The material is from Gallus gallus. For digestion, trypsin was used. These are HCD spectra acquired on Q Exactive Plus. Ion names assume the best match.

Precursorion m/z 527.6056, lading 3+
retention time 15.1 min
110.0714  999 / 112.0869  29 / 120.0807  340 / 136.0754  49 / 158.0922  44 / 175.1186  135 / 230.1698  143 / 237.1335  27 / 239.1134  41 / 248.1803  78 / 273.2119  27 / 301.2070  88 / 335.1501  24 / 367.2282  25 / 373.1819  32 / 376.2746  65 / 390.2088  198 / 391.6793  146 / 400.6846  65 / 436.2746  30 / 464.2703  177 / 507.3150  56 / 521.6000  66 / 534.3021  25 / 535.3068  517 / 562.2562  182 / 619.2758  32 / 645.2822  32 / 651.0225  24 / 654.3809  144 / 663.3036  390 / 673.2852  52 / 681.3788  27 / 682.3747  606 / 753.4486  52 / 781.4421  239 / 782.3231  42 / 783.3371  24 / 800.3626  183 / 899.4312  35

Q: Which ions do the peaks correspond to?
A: 175.1186 y1, 390.2088 y3, 562.2562 y5, 663.3036 y6, 800.3626 y7, 400.6846 y7^2, 899.4312 y8, 301.2070 b1, 464.2703 b2, 535.3068 b3, 682.3747 b4, 781.4421 b5, 158.0922 y1-17, 373.1819 y3-17, 783.3371 y7-17, 391.6793 y7-18^2, 273.2119 a1, 436.2746 a2, 507.3150 a3, 654.3809 a4, 753.4486 a5, 521.6000 p-18^3, 237.1335 internal-VH, 239.1134 internal-HT, 110.0714 H immonium, 112.0869 R-17 immonium, 120.0807 F immonium, 136.0754 Y immonium, 230.1698 cleaved tag

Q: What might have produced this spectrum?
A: [TMT6plex]-AYAFVHTGDNTR
ID confidence: 99%

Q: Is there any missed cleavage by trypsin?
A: It has none.

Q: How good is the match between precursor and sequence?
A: theoretical_mz=527.6055; error=+0.2 ppm.

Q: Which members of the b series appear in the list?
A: b1, b2, b3, b4 and b5.